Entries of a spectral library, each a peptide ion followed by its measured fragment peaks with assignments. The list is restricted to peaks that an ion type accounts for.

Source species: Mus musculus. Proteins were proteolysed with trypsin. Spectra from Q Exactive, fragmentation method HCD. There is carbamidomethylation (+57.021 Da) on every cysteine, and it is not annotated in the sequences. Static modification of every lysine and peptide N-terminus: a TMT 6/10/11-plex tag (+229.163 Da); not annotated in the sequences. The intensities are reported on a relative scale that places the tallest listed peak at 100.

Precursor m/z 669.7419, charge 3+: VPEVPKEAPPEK
230.1703 ... 100 <cleaved tag>
329.2387 ... 39 <b1>
301.2438 ... 33 <a1>
699.4239 ... 29 <y4>
376.2758 ... 25 <y1>
677.4106 ... 19 <y8(2+)>
840.4941 ... 13 <y11(2+)+i>
839.9923 ... 11 <y11(2+)>
602.3707 ... 11 <y3>
655.4006 ... 11 <internal-PKEA>
555.3326 ... 8 <b3>
227.1027 ... 7 <internal-PE>
770.4607 ... 6 <y5>
909.5243 ... 6 <internal-PEVPKE>
584.3602 ... 5 <y3-18>
654.4016 ... 5 <b4>
619.3795 ... 4 <b7(2+)>
726.9463 ... 3 <y9(2+)>
Match confidence: confident

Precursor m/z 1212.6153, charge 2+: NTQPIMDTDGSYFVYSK
230.1707 ... 100 <cleaved tag>
573.3204 ... 73 <b3>
344.2139 ... 59 <b1>
445.2616 ... 43 <b2>
626.3725 ... 40 <y3>
545.3260 ... 33 <a3>
463.3108 ... 33 <y2>
376.2764 ... 32 <y1>
417.2662 ... 31 <a2>
316.2186 ... 21 <a1>
783.4606 ... 15 <b5>
670.3709 ... 12 <b4>
872.5101 ... 12 <y5>
555.3099 ... 12 <b3-18>
183.1499 ... 12 <internal-PI-28>
427.2523 ... 12 <b2-18>
725.4387 ... 11 <y4>
136.0760 ... 11 <imm Y>
755.4598 ... 10 <a5>
1179.6235 ... 9 <y8>
1029.5211 ... 8 <b7>
914.4962 ... 7 <b6>
457.2122 ... 7 <internal-PIMD>
1395.6824 ... 4 <y10>
211.1444 ... 4 <internal-PI>
120.0814 ... 3 <imm F>
556.3018 ... 3 <b3-17>
Match confidence: confident

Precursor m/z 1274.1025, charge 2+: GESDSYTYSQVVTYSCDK
230.1702 ... 100 <cleaved tag>
618.2932 ... 95 <b4>
376.2757 ... 89 <y1>
738.3641 ... 32 <y4>
1002.4797 ... 28 <y6>
416.2343 ... 21 <b2>
705.3244 ... 21 <b5>
901.4262 ... 20 <y5>
388.2390 ... 18 <a2>
136.0757 ... 17 <imm Y>
651.3319 ... 16 <y3>
868.3892 ... 15 <b6>
840.3967 ... 10 <a6>
287.1915 ... 8 <b1>
503.2664 ... 8 <b3>
491.3034 ... 7 <y2>
1102.5519 ... 7 <y7+i>
969.4318 ... 7 <b7>
1347.5914 ... 7 <b10>
1101.5463 ... 6 <y7>
359.2498 ... 5 <y1-17>
951.4254 ... 5 <b7-18>
265.1173 ... 5 <internal-YT>
475.2665 ... 4 <a3>
Match confidence: confident

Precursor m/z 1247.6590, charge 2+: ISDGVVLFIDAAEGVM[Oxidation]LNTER
230.1702 ... 100 <cleaved tag>
545.3134 ... 98 <b3>
701.4026 ... 49 <b5>
602.3347 ... 44 <b4>
800.4714 ... 40 <b6>
343.2542 ... 37 <b1>
673.4079 ... 35 <a5>
315.2593 ... 32 <a1>
913.5551 ... 25 <b7>
1142.5812 ... 24 <y11-64>
175.1190 ... 23 <y1>
871.4625 ... 20 <y8-64>
1216.1598 ... 17 <parent-64(2+)+i>
430.2861 ... 14 <b2>
120.0810 ... 13 <imm F>
1060.6208 ... 12 <b8>
1288.7365 ... 8 <b10>
1518.7596 ... 7 <y14-64+i>
1215.6559 ... 6 <parent-64(2+)>
304.1620 ... 6 <y2>
632.3376 ... 5 <y5>
1517.7576 ... 5 <y14-64>
286.1396 ... 5 <internal-EGV>
715.3746 ... 5 <y6-64>
502.2263 ... 5 <y4-17>
772.4724 ... 5 <a6>
158.0925 ... 5 <y1-17>
1630.8364 ... 4 <y15-64>
1071.5387 ... 4 <y10-64>
527.3030 ... 4 <b3-18>
173.0560 ... 4 <internal-DG>
1370.6927 ... 4 <y13-64>
Match confidence: confident

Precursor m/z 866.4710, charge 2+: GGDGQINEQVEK
459.2413 ... 100 <b3>
230.1706 ... 95 <cleaved tag>
644.3209 ... 54 <b5>
376.2759 ... 53 <y1>
505.3195 ... 42 <y2>
604.3873 ... 25 <y3>
616.3257 ... 23 <a5>
1128.5454 ... 20 <b9>
287.1921 ... 18 <b1>
1273.6896 ... 16 <y9>
757.4061 ... 16 <b6>
871.4474 ... 16 <b7>
975.5267 ... 8 <y6>
344.2139 ... 7 <b2>
732.4467 ... 7 <y4>
857.9487 ... 6 <parent-17(2+)>
1000.4879 ... 5 <b8>
972.4979 ... 5 <a8>
516.2625 ... 5 <b4>
861.4866 ... 5 <y5>
487.3099 ... 5 <y2-18>
715.4213 ... 5 <y4-17>
259.1968 ... 4 <a1>
Match confidence: confident

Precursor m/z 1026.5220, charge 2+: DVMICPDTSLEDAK
345.1973 ... 100 <b1>
575.3058 ... 88 <b3>
230.1704 ... 86 <cleaved tag>
447.3133 ... 79 <y2>
444.2661 ... 64 <b2>
688.3903 ... 33 <b4>
416.2707 ... 32 <a2>
376.2756 ... 29 <y1>
547.3117 ... 18 <a3>
562.3411 ... 16 <y3>
992.5441 ... 16 <y7>
820.4253 ... 13 <a5>
1204.6243 ... 11 <y9>
848.4203 ... 11 <b5>
660.3964 ... 8 <a4>
1061.5020 ... 4 <b7+i>
691.3827 ... 4 <y4>
1060.4965 ... 4 <b7>
891.4969 ... 3 <y6>
Match confidence: confident